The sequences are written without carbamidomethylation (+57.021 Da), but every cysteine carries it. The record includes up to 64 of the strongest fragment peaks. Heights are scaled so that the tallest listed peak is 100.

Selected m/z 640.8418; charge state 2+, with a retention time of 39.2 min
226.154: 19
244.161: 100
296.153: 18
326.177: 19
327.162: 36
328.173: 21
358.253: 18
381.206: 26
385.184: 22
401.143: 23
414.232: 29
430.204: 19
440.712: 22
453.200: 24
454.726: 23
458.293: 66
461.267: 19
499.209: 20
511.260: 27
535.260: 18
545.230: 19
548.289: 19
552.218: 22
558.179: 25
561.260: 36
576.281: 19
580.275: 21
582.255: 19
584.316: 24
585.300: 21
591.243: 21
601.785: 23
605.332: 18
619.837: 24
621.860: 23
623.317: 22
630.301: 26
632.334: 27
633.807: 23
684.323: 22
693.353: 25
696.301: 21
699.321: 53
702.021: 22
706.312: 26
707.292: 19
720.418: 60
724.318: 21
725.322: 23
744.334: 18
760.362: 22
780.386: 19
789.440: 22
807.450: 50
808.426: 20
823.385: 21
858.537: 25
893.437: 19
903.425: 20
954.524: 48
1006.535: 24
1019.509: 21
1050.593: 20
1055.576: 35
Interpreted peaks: 244.16 -> y2+ +PK | 458.29 -> y4+ +TL | 720.42 -> y6+ +YV | 807.45 -> y7+ +S | 954.52 -> y8+ +F | 1055.58 -> y9+ +T | 327.16 -> b3+ +PQT | 561.26 -> b5+ +FS | 724.32 -> b6+ +Y | 823.39 -> b7+ +V | 226.15 -> y2-H2O+ | 789.44 -> y7-H2O+ | 706.31 -> b6-H2O+ | 707.29 -> b6-NH3+ | 1019.51 -> b9-H2O+ | 632.33 -> precursor-NH3++ | 499.21 -> internal-TFSY
Peptide call: PQTFSYVTLPK, probability 0.99
Mods: none | Elemental formula: C61H93N13O17 | Residues whose order the peaks leave open: P1-Q2, T8-L9, P10-K11

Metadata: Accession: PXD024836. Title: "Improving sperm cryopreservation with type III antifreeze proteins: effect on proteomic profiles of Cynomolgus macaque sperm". The sample: organism: Macaca fascicularis; material: sperm. The protease used was trypsin. Which instrument? timsTOF Pro.